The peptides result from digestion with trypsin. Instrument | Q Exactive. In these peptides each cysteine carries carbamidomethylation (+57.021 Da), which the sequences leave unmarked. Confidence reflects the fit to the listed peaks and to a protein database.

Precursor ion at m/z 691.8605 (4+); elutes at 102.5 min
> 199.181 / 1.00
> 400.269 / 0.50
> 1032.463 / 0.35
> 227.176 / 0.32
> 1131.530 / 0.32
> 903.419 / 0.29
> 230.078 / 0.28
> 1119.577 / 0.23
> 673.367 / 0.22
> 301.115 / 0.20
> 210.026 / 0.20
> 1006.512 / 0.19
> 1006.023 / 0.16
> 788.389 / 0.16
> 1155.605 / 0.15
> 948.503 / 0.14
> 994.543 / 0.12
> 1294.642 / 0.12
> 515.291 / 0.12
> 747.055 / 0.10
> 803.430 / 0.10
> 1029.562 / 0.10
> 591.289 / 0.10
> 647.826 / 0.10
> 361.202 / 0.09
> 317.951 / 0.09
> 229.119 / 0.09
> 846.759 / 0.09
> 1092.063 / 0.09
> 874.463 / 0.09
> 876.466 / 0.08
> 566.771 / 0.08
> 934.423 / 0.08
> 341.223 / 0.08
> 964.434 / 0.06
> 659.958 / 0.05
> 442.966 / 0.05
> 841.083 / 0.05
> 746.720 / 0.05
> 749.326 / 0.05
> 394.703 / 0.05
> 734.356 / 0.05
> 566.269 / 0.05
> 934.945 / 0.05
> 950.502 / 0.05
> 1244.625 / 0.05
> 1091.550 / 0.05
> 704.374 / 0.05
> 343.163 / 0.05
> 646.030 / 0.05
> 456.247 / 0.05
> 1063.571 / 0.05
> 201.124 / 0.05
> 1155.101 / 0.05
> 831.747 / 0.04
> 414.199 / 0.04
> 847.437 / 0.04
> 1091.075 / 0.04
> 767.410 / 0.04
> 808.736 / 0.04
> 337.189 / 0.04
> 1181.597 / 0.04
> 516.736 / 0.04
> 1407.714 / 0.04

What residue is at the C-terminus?
Arginine, written R.

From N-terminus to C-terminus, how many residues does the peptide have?
Peptide length = 26 residues.

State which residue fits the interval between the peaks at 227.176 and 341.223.
Gap: 114.047 | Match: asparagine (N) | Residue mass: 114.043

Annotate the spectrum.
y3 +PKR at 400.269; y4 +D at 515.291; y6 +GT at 673.367; y6++ at 337.189; y7 +D at 788.389; y7++ at 394.703; y8 +D at 903.419; y9 +E at 1032.463; y9++ at 516.736; y10 +V at 1131.530; y10++ at 566.269; y11 +I at 1244.625; y17++ at 948.503; y18++ +N(+0.98) at 1006.023; y20++ +GI at 1091.075; y21++ +G at 1119.577; y21+++ at 746.720; y22++ +A at 1155.101; y23+++ +D at 808.736; y24+++ +N at 846.759; b2 +LI at 227.176; b3 +N at 341.223; b4 +D at 456.247; b14 at 1407.714; b14++ at 704.374; a2 at 199.181; int(IN(+0.98)-CO) at 201.124; int(IN(+0.98)) at 229.119; int(ND) at 230.078; int(NDA) at 301.115; int(IND) at 343.163; int(INDA) at 414.199; y21+++ 13C at 747.055

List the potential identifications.
LINDAGGIN(+0.98)GRPVEIIVEDDGTDPKR - confident

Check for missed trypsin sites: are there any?
1, C-terminal to K25.